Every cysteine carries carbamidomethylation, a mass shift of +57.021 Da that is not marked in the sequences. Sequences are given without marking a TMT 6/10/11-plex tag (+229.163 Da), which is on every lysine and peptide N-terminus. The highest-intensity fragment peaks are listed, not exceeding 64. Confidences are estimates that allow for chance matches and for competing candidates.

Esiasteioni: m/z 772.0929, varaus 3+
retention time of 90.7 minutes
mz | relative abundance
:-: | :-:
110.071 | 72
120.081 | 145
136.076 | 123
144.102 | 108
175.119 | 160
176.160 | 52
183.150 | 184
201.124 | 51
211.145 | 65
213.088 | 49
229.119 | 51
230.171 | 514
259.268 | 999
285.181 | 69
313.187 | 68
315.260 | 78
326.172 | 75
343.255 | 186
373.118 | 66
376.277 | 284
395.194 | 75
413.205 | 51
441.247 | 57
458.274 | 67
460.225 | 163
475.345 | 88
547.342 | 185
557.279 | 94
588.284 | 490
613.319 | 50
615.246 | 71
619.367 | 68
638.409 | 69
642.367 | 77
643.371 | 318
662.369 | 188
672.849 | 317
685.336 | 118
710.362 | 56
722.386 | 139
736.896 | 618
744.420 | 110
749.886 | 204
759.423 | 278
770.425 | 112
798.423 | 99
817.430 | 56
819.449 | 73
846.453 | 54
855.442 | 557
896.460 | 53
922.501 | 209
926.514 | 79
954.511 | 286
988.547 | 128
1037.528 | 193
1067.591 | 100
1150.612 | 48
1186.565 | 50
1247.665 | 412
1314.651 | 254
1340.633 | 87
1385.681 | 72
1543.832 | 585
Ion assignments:
- y_1 +R, 175.119
- y_4 +PVS, 458.274
- y_6 +YT, 722.386
- y_8 +SI, 922.501
- y_9 +D, 1037.528
- y_10 +I, 1150.612
- y_11 +P, 1247.665
- b_2 +DD, 460.225
- b_3 +Q, 588.284
- b_4 +P, 685.336
- b_5 +I, 798.423
- b_6 +G, 855.442
- b_7 +V, 954.511
- b_8 +I, 1067.591
- y_4-NH3, 441.247
- a_5, 770.425
- a_7, 926.514
- internal PID, 326.172
- internal PIDS, 413.205
- Imm-Y, 136.076
- intact tag, 230.171
Candidate: DDQPIGVIPIDSIYTPVSR 90%
Theoretical neutral mass: 2313.2419 Da | Error: +6.5 ppm | Matched intensity: 37% | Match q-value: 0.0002 | Taxon: Bacillus subtilis | Order not fixed by the main ion series: D1-D2, S12-I13, Y14-T15, P16-S18

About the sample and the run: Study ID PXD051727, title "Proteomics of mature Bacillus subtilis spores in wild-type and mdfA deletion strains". The sample was taken from Bacillus subtilis PY79. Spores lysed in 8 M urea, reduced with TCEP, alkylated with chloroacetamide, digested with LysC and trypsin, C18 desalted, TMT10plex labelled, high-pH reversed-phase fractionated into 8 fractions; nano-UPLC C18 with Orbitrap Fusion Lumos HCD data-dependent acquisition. Digestion was done with trypsin.